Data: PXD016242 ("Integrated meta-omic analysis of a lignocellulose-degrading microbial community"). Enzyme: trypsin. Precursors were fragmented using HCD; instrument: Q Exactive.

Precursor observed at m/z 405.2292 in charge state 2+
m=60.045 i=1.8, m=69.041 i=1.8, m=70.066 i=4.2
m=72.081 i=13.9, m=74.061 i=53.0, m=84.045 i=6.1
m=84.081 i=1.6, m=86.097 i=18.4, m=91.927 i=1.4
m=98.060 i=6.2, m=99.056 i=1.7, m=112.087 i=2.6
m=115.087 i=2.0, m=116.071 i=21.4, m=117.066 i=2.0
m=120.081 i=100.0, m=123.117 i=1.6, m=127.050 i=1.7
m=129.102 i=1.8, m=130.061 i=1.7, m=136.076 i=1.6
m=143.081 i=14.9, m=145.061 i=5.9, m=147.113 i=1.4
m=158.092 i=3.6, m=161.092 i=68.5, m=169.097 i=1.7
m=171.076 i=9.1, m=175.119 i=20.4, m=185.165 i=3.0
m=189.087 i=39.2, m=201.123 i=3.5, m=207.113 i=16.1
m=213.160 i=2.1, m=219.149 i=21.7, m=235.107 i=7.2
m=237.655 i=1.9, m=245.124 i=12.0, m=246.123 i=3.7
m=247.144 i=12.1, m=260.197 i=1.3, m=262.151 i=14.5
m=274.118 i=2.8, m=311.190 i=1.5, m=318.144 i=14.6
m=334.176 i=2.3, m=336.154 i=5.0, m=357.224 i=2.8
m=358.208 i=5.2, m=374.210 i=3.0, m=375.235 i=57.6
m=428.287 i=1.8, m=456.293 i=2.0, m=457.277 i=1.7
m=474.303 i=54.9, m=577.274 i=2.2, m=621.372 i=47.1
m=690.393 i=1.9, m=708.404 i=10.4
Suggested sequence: TSFVISR (confidence 0.99)
Bonds covered: 6 of 6 | Protein's organism: Coprothermobacter proteolyticus | Measured neutral mass: 808.444 Da | Residues the ladder does not order: none
Fragment matches:
m=60.045 i=1.8 <Imm-S>, m=69.041 i=1.8 <unassigned>, m=70.066 i=4.2 <unassigned>
m=72.081 i=13.9 <Imm-V>, m=74.061 i=53.0 <a1>, m=84.045 i=6.1 <unassigned>
m=84.081 i=1.6 <unassigned>, m=86.097 i=18.4 <Imm-L/I>, m=91.927 i=1.4 <unassigned>
m=98.060 i=6.2 <unassigned>, m=99.056 i=1.7 <unassigned>, m=112.087 i=2.6 <Imm-R-NH3>
m=115.087 i=2.0 <unassigned>, m=116.071 i=21.4 <unassigned>, m=117.066 i=2.0 <unassigned>
m=120.081 i=100.0 <Imm-F>, m=123.117 i=1.6 <unassigned>, m=127.050 i=1.7 <unassigned>
m=129.102 i=1.8 <unassigned>, m=130.061 i=1.7 <unassigned>, m=136.076 i=1.6 <unassigned>
m=143.081 i=14.9 <unassigned>, m=145.061 i=5.9 <unassigned>, m=147.113 i=1.4 <unassigned>
m=158.092 i=3.6 <y1-NH3>, m=161.092 i=68.5 <a2>, m=169.097 i=1.7 <unassigned>
m=171.076 i=9.1 <b2-H2O>, m=175.119 i=20.4 <y1>, m=185.165 i=3.0 <int(VI-CO)>
m=189.087 i=39.2 <b2>, m=201.123 i=3.5 <int(IS)>, m=207.113 i=16.1 <int(SF-CO)>
m=213.160 i=2.1 <int(VI)>, m=219.149 i=21.7 <int(FV-CO)>, m=235.107 i=7.2 <int(SF)>
m=237.655 i=1.9 <y4(2+)>, m=245.124 i=12.0 <y2-NH3>, m=246.123 i=3.7 <unassigned>
m=247.144 i=12.1 <int(FV)>, m=260.197 i=1.3 <unassigned>, m=262.151 i=14.5 <y2>
m=274.118 i=2.8 <unassigned>, m=311.190 i=1.5 <y5(2+)>, m=318.144 i=14.6 <b3-H2O>
m=334.176 i=2.3 <int(SFV)>, m=336.154 i=5.0 <b3>, m=357.224 i=2.8 <y3-H2O>
m=358.208 i=5.2 <y3-NH3>, m=374.210 i=3.0 <unassigned>, m=375.235 i=57.6 <y3>
m=428.287 i=1.8 <unassigned>, m=456.293 i=2.0 <y4-H2O>, m=457.277 i=1.7 <y4-NH3>
m=474.303 i=54.9 <y4>, m=577.274 i=2.2 <unassigned>, m=621.372 i=47.1 <y5>
m=690.393 i=1.9 <y6-H2O>, m=708.404 i=10.4 <y6>